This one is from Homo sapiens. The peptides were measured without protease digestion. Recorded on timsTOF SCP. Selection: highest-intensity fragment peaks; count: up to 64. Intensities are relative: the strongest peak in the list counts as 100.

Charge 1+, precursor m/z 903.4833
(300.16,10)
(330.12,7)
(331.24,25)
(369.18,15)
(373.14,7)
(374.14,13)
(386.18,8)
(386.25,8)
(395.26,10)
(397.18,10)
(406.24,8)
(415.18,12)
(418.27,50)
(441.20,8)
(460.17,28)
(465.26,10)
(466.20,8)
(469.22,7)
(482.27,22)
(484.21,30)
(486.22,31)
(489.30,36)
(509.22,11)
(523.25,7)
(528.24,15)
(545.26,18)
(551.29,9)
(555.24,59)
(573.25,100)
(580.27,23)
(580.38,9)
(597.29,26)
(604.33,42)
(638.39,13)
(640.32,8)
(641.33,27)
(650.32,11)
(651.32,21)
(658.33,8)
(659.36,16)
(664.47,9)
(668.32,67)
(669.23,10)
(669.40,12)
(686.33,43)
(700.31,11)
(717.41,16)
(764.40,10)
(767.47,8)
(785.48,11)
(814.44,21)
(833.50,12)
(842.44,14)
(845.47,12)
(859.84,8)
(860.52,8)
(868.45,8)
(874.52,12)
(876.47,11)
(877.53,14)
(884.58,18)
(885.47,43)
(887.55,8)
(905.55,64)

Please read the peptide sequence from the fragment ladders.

Taking the precursor at m/z 903.4833 with its charge of 1+, we get a neutral mass of 902.476 Da.

y ions: C-terminus first, starting mass water plus a proton (19.018):
y ion 331.24: +312.22 = tentatively R + R
y ion 418.27: +87.03 = S
y ion 489.30: +71.03 = A
y ion 604.33: +115.03 = D
y ion 717.41: +113.08 = L/I
Between the last y ion and the whole peptide (MH+): 186.07 = a gap that could be W, or A + D, or E + G

Stepping through the b ions from the N-terminus, beginning from a proton (1.007):
b ion 300.16: +299.15 = a gap that could be L/I + W
b ion 415.18: +115.02 = D
b ion 486.22: +71.04 = A
b ion 573.25: +87.03 = S
b ion 686.33: +113.08 = L/I
b ion 814.44: +128.11 = K
Gap from the last b ion to MH+ - H2O: 71.03 = A

These singly charged ions give only part of the sequence: {186.07}LDASLKA. L stands for leucine or isoleucine, which have the same mass.

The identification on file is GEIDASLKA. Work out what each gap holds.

186.07 = GE (calculated 186.064)
The whole peptide comes to 902.471 Da, against 902.476 measured.

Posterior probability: 0.99
Annotation: 331.24 is y3 | 418.27 is y4 | 489.30 is y5 | 604.33 is y6 | 717.41 is y7 | 300.16 is b3 | 415.18 is b4 | 486.22 is b5 | 573.25 is b6 | 686.33 is b7 | 814.44 is b8 | 397.18 is b4-H2O | 555.24 is b6-H2O | 668.32 is b7-H2O | 545.26 is a6 | 885.47 is parent-H2O